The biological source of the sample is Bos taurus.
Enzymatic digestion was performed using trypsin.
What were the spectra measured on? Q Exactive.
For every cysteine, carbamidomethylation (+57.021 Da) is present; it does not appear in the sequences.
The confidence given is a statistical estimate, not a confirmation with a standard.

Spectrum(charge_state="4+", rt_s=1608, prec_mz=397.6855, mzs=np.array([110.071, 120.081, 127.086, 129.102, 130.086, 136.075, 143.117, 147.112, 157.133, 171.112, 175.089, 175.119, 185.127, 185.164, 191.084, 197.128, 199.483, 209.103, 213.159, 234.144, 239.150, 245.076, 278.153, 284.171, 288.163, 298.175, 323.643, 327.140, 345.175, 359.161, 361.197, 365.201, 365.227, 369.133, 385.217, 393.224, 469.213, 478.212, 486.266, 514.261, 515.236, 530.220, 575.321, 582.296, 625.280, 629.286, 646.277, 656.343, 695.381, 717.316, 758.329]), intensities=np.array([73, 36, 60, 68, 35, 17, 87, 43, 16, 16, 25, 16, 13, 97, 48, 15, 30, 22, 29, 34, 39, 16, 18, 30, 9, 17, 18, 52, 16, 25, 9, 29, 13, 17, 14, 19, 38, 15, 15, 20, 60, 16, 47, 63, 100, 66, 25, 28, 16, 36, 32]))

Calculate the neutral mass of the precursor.
1586.713 Da, the result of (m/z minus 1.00728) times 4.

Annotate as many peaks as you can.
147.112	y1 +K
284.171	y2 +H
515.236	y4 +CA
646.277	y5 +M
323.643	y5^2
717.316	y6 +A
359.161	y6^2
385.217	b3 +VRE
514.261	b4 +E
629.286	b5 +D
758.329	b6 +E
129.102	y1-18
130.086	y1-17
239.150	b2-17
120.081	b2-17^2
486.266	a4
369.133	internal CAH
530.220	internal REED
110.071	immonium H

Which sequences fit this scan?
1. VREEDEIAMCAHK: 99%

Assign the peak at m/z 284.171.
Peak at m/z 284.171, assigned y2: the last 2 residues (HK), charge 1+.

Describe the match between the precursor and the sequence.
The error is -3.3 ppm relative to the theoretical m/z of 397.6868.

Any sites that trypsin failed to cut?
After R2; 1 in total.

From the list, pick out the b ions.
b3, b4, b5 and b6.